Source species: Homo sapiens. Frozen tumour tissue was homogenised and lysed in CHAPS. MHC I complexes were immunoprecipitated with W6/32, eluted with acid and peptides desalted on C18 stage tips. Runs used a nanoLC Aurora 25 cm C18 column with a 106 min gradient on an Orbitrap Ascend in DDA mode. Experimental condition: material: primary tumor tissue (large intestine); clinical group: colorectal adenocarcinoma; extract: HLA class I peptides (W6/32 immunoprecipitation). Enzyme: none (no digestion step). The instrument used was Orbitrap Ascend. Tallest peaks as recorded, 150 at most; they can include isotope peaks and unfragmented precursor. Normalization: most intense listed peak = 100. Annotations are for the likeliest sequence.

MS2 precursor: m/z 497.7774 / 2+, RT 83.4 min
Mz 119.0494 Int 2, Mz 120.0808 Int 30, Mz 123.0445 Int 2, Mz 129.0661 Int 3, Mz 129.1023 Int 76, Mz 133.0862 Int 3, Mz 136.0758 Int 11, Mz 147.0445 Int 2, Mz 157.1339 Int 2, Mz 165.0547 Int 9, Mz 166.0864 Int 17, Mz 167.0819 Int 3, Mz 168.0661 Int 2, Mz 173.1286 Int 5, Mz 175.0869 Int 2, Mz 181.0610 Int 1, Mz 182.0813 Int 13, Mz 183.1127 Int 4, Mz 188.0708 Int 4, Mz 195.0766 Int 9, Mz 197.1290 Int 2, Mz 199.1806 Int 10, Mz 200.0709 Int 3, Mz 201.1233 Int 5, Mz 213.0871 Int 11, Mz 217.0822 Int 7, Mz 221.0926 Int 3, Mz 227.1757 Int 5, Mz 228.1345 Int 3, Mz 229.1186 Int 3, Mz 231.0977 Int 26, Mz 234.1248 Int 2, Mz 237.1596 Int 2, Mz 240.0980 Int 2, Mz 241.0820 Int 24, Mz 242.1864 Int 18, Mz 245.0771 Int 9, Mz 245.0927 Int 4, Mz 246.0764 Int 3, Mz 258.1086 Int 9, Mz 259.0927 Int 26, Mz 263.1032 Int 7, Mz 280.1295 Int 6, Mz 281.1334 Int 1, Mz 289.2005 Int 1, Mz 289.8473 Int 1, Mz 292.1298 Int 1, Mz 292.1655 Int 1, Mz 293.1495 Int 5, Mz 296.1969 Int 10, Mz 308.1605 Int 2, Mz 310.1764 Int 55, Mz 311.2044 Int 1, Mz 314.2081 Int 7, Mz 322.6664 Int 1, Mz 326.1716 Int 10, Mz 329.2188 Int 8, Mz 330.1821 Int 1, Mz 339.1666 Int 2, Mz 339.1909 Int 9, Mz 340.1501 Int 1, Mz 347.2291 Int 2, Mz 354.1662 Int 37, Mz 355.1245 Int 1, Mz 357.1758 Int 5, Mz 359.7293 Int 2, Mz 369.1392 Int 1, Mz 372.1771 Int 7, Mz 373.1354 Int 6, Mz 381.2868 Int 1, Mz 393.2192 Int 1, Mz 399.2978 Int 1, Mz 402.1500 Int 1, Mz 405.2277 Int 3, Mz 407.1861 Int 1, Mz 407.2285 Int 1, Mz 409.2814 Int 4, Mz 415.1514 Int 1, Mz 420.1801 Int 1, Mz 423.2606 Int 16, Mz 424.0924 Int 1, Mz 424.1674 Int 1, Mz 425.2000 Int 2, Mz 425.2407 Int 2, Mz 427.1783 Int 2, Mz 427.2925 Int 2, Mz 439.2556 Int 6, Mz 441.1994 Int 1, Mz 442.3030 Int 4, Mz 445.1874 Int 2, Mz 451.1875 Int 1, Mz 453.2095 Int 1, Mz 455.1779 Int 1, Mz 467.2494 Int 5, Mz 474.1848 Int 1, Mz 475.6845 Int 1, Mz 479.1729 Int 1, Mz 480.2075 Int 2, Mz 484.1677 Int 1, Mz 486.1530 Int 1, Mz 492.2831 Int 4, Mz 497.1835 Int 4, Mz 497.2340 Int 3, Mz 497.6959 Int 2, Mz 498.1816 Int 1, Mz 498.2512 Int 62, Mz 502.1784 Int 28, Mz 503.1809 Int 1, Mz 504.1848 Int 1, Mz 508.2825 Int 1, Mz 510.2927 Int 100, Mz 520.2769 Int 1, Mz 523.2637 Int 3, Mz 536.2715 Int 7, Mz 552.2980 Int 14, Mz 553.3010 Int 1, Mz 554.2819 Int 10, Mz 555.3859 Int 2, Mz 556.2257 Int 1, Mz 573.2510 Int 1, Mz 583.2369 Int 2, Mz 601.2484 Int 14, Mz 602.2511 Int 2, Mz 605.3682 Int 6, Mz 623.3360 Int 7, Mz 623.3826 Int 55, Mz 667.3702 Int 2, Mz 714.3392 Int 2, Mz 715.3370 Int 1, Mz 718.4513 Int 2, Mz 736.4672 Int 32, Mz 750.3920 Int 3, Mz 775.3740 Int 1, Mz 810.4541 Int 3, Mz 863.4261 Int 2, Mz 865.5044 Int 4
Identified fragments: y1+ = 182.0813, y2+ = 310.1764, y3+ = 423.2606, y4+ = 510.2927, y5+ = 623.3826, y6+ = 736.4672, y7+ = 865.5044, b2+ = 259.0927, b3+ = 372.1771, y2-H2O+ = 292.1655, y2-NH3+ = 293.1495, y4-H2O+ = 492.2831, y5-H2O+ = 605.3682, y6-H2O+ = 718.4513, y6-H2O++ = 359.7293, b2-H2O+ = 241.0820, b3-H2O+ = 354.1662, b4-H2O+ = 467.2494, b5-H2O+ = 554.2819, b6-H2O+ = 667.3702, a2+ = 231.0977, internal LS-CO = 173.1286, internal LS-H2O = 183.1127, internal LL-CO = 199.1806, internal LS = 201.1233, internal LL = 227.1757, internal LK = 242.1864, internal LLS-H2O = 296.1969, internal LLS = 314.2081, internal SLK = 329.2188, internal LLSL = 427.2925, internal LSLK = 442.3030, imm Y = 136.0758
Candidate: EELLSLKY
Confidence: near certain, 99%
Alternatives: nothing close
Modified residues: none
Calculated mass: 993.5383 Da
Bonds covered: 7 of 7
Source protein: Protein C-ets-1 (ETS1, P14921)
Species: Homo sapiens
Observed mass: 993.540 Da
Order not shown by the fragments: none